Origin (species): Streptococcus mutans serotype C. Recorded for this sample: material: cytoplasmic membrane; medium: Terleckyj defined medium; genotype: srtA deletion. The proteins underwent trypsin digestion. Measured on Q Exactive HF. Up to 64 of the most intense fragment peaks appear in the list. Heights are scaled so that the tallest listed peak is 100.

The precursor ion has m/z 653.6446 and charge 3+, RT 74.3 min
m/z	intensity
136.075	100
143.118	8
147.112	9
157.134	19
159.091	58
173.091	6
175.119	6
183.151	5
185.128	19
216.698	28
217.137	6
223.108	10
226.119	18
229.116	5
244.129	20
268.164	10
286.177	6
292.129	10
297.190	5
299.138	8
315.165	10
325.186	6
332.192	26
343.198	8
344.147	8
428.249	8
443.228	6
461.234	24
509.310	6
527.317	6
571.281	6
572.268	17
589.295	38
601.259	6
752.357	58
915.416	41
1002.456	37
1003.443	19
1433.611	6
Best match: LATAAVEDWSYYQENAK
P(correct): 99%
Other candidates: none in contention
Elemental formula: C88H127N21O30 | Theoretical neutral mass: 1957.9058 Da | Mass error: +3.2 ppm | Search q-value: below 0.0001 | Protein match: Histidinol-phosphate aminotransferase (hisC, Q8DTQ4) | Measured neutral mass: 1957.912 Da | Order not fixed by the main ion series: L1-A2, E7-W9, N15-A16
Peak assignments: 136.08: immonium Y, 147.11: y1, 157.13: a2, 159.09: immonium W, 173.09: internal-AT, 185.13: b2, 226.12: internal-ATA-H2O, 229.12: internal-VE, 244.13: internal-ATA, 268.16: b3-H2O, 286.18: b3, 292.13: internal-YQ, 315.17: y3-NH3, 332.19: y3, 343.20: internal-TAAV, 344.15: internal-VED, 428.25: b5, 443.23: y4-H2O, 461.23: y4, 509.31: b6-H2O, 527.32: b6, 571.28: y5-H2O, 572.27: y5-NH3, 589.30: y5, 752.36: y6, 915.42: y7, 1002.46: y8